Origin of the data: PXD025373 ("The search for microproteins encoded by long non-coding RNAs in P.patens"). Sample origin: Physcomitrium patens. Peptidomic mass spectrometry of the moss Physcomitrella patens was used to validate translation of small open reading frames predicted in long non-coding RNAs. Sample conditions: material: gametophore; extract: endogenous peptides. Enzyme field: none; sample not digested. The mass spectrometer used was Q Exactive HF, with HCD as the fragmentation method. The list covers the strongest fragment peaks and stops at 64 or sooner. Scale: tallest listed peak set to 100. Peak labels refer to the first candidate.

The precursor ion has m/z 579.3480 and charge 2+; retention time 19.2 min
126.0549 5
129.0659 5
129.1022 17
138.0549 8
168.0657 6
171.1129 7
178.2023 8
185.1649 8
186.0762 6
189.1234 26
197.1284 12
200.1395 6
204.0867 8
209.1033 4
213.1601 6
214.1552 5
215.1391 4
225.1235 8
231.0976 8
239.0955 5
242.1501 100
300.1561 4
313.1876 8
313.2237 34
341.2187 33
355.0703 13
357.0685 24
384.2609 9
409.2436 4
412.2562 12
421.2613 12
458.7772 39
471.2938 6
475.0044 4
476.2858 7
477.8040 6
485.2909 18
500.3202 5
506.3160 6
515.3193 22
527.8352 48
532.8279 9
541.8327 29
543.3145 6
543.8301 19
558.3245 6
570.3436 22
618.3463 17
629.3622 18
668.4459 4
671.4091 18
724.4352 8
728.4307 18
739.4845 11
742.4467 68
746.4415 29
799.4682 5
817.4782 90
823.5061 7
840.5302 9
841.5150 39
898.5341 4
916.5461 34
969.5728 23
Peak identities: {"129.0659": "b2", "171.1129": "y2-H2O", "185.1649": "int LV-CO", "189.1234": "y2", "200.1395": "int AK", "213.1601": "int LV", "214.1552": "a3", "231.0976": "int TE", "242.1501": "b3", "300.1561": "y3-H2O", "313.2237": "a4", "341.2187": "b4", "384.2609": "a5", "409.2436": "y8^2", "412.2562": "b5", "458.7772": "y9^2", "476.2858": "b10-H2O^2", "485.2909": "b10^2", "506.3160": "y10-H2O^2", "515.3193": "y10^2", "532.8279": "b11-H2O^2", "541.8327": "b11^2", "543.8301": "y11^2", "570.3436": "precursor-H2O^2", "618.3463": "y6", "668.4459": "b7", "728.4307": "y7-H2O", "739.4845": "b8", "746.4415": "y7", "799.4682": "y8-H2O", "817.4782": "y8", "823.5061": "b9-NH3", "840.5302": "b9", "898.5341": "y9-H2O", "916.5461": "y9", "969.5728": "b10"}
Top candidate: AGLVAKKATELG (99%)
Modified residues: none
Calculated mass: 1156.6816 Da
Mass error: -0.1 ppm